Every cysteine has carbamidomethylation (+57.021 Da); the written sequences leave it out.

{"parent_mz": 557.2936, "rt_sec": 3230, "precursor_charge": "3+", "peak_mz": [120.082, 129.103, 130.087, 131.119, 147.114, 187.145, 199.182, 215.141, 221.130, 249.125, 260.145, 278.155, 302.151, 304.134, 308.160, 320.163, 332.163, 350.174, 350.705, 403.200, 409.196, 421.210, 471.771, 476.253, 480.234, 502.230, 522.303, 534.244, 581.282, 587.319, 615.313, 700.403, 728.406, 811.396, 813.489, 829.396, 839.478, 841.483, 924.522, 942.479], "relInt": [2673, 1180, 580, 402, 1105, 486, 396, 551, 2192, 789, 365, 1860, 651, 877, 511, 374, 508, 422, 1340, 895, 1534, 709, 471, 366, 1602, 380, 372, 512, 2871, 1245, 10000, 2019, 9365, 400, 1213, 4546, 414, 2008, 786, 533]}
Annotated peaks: 147.11: y1 +K; 278.16: y2 +M; 409.20: y3 +M; 480.23: y4 +A; 581.28: y5 +T; 829.40: y7 +TF; 942.48: y8 +I; 615.31: b5; 308.16: b5²⁺; 841.48: b7 +II; 471.77: b8²⁺ +T; 129.10: y1-H2O; 130.09: y1-NH3; 260.15: y2-H2O; 811.40: y7-H2O; 924.52: b8-H2O; 587.32: b10-NH3²⁺; 813.49: a7; 187.15: IT-CO internal; 215.14: IT internal; 221.13: TF-CO internal; 249.13: TF internal; 302.15: FTA-H2O internal; 304.13: TAM internal; 320.16: FTA internal; 332.16: TFT-H2O internal; 350.17: TFT internal; 421.21: TFTA internal; 502.23: DRTE internal; 120.08: imm. F
Likeliest peptide: LDRTEIITFTAMMK, 0.99
Modifications: none
Theoretical neutral mass: 1668.8579 Da
Intensity explained: 73%
Bonds covered: 9 of 13
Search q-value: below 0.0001

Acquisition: Cleaved with trypsin. Mass spectrometer: Orbitrap Exploris 480. Fragmentation method: HCD.